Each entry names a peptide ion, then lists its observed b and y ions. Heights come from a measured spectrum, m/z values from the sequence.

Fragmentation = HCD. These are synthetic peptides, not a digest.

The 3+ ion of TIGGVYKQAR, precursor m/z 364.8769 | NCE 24
175.1190 3 y1+
215.1390 4 b2+
246.1561 2 y2+
251.6584 1 y4++
272.1605 1 b3+
333.1901 10 y5++
374.2146 10 y3+
382.7243 4 y6++
411.2350 5 y7++
439.7458 100 y8++
496.2878 16 y9++
502.3096 12 y4+
665.3729 16 y5+
764.4413 1 y6+
821.4628 1 y7+
878.4843 1 y8+

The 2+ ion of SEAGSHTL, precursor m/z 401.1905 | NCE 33
132.1019 38 y1+
217.0819 100 b2+
229.1239 3 y4++
233.1496 7 y2+
257.6346 3 y5++
288.1190 5 b3+
370.2085 28 y3+
457.2405 11 y4+
514.2620 31 y5+
585.2991 53 y6+

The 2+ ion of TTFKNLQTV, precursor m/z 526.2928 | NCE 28
118.0863 19 y1+
203.1026 64 b2+
219.1339 100 y2+
347.1925 4 y3+
350.1711 2 b3+
353.2001 4 b6++
417.2294 14 b7++
425.2451 2 y7++
467.7533 15 b8++
475.7689 1 y8++
478.2660 6 b4+
592.3090 10 b5+
702.4145 15 y6+
705.3930 28 b6+
833.4516 52 b7+
849.4828 60 y7+
934.4993 11 b8+
950.5306 5 y8+

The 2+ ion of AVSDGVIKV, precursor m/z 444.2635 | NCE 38
118.0863 5 y1+
171.1128 52 b2+
246.1812 100 y2+
258.1448 3 b3+
359.2653 31 y3+
373.1718 4 b4+
385.7240 1 b8++
430.1932 2 b5+
458.3337 2 y4+
515.3552 13 y5+
529.2617 1 b6+
630.3821 4 y6+
717.4141 21 y7+
816.4825 1 y8+

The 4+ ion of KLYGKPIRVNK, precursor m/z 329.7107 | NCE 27
147.1128 6 y1+
180.6157 1 y3++
242.1863 1 b2+
242.8255 28 y6+++
258.6663 1 y4++
261.1557 2 y2+
304.5310 1 y8+++
315.2083 11 y5++
344.2130 1 b6++
358.8855 8 y9+++
360.2242 2 y3+
363.7347 100 y6++
390.5766 1 b10+++
396.5801 13 y10+++
405.2496 2 b3+
427.7822 2 y7++
456.2929 14 y8++
462.2711 5 b4+
516.3253 8 y4+
537.8246 17 y9++
590.3661 2 b5+
594.3666 1 y10++
629.4093 12 y5+
726.4621 26 y6+